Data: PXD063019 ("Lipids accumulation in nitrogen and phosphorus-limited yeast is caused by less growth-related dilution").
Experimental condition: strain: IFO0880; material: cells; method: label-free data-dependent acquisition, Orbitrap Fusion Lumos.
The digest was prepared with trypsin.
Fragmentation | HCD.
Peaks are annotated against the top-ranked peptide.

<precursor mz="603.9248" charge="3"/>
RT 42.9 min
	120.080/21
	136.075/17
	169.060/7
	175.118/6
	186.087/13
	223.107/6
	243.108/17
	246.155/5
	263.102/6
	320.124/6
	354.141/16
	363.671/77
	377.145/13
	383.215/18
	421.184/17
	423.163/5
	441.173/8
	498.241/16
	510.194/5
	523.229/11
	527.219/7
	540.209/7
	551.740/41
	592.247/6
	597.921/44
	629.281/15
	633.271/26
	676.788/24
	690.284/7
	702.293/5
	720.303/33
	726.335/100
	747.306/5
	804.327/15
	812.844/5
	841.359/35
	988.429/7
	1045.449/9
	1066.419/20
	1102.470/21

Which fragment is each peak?
mz,ion
175.118,y1
246.155,y2
383.215,y3
498.241,y4
629.281,y5
726.335,y6
363.671,y6++
841.359,y7
421.184,y7++
988.429,y8
1045.449,y9
523.229,y9++
1102.470,y10
551.740,y10++
633.271,y11++
676.788,y12++
720.303,y13++
812.844,y15++
186.087,b2
243.108,b3
169.060,b2-NH3
354.141,b4-NH3
441.173,b5-NH3
527.219,b6-H2O
690.284,b7-H2O
747.306,b8-H2O
804.327,b9-H2O
1066.419,b11-H2O
597.921,precursor-H2O+++
263.102,internal FD
320.124,internal GFD
377.145,internal GGFD
120.080,imm. F
136.075,imm. Y

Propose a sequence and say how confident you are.
QGGQSSYGGFDPMDHAR
Match confidence: 99%

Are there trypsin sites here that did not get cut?
Count: 0.